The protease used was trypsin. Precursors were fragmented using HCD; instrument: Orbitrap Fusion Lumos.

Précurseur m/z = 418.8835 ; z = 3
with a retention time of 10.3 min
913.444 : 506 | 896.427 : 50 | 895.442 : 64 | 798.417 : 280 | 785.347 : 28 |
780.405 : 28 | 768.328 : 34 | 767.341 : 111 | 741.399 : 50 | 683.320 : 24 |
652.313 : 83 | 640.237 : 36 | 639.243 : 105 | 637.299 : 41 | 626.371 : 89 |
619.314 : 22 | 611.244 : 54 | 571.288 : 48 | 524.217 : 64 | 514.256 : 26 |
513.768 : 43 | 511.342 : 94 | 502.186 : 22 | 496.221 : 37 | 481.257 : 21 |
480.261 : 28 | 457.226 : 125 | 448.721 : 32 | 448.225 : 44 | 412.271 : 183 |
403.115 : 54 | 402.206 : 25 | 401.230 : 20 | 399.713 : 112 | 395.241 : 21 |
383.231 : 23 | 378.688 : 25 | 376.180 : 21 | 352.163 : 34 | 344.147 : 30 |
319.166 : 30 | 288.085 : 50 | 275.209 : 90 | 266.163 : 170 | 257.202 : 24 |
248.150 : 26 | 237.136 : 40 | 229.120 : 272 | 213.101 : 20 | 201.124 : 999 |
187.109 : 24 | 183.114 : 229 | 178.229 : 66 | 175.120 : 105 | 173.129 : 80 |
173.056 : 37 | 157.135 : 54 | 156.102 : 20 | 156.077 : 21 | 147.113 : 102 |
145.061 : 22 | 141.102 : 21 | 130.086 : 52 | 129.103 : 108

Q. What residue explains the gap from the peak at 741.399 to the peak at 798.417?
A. Gap: 57.018 | Match: glycine (G) | Residue mass: 57.021

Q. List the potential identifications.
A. LDLDGDDVHKK - very high, 99%

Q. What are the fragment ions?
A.
- a2, 201.12
- y8, 913.44
- y7, 798.42
- b2, 229.12
- y3, 412.27
- int HK, 266.16
- b4, 457.23
- y7 2+, 399.71
- y1-H2O, 129.10
- y1, 147.11
- y4, 511.34
- y2, 275.21
- y5, 626.37
- y8-H2O, 895.44
- int DGDD, 403.12
- y1-NH3, 130.09
- y8-NH3, 896.43
- int DGD, 288.09
- y6, 741.40
- y10 2+, 571.29
- y8-H2O 2+, 448.23
- y9 2+, 513.77
- int VH, 237.14
- int DG, 173.06
- int DVH, 352.16
- y8-NH3 2+, 448.72
- int DLD, 344.15
- y7-H2O, 780.41
- int DVHK, 480.26
- b5, 514.26
- y2-H2O, 257.20
- int DG-CO, 145.06
- y3-NH3, 395.24

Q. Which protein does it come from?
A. Uncharacterized protein (I4F81_004902, A0ACC3BWU7, Pyropia yezoensis), residues 111 to 121.

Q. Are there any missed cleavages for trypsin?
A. 1, after K10.

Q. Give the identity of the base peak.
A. The ion a2 gives the peak at m/z 201.124; it corresponds to the first 2 residues (LD), charge 1+, minus CO.

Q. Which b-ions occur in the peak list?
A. b2, b4 and b5.